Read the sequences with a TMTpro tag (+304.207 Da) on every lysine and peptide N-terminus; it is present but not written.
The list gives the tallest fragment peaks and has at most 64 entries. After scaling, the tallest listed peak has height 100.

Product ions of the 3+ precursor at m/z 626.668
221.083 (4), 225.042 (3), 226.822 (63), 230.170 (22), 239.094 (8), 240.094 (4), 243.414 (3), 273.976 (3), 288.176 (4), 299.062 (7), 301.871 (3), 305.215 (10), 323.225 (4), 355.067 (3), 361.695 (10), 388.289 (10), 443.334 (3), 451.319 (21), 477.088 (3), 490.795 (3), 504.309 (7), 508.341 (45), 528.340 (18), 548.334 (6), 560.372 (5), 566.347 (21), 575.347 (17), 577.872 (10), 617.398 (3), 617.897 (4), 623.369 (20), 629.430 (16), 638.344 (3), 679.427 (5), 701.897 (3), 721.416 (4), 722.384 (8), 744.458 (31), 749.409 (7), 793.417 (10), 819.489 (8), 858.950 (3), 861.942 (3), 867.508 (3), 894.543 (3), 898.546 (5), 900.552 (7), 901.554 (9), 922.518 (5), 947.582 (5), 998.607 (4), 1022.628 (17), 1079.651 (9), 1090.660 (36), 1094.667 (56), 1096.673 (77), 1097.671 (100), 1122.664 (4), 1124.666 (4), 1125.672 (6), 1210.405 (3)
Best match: AQAM[Oxidation]AYDQIDK
Match confidence: probable
Other contenders: n/a
Modified residues: oxidation on M4
Formula: C69[13C]14H134N16[15N]4O26S
Source protein: Elongation factor Tu (tuf, Q6MJ00)
Protein positions: 42-52
Ion assignments:
mz,ion
305.215,intact tag
451.319,y1
504.309,b2
548.334,y2-H2O
566.347,y2
575.347,b3
679.427,y3
722.384,b4
793.417,b5
922.518,y5

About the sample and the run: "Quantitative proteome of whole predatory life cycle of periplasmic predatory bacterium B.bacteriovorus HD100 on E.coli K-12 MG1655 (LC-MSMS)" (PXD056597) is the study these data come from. Biological source: Bdellovibrio bacteriovorus HD100. The sample: strain: HD100 and K-12 MG1655; material: cell pellet; genotype: wild type; medium: Ca/HEPES buffer. For digestion, trypsin was used. Data were collected on Orbitrap Fusion Lumos.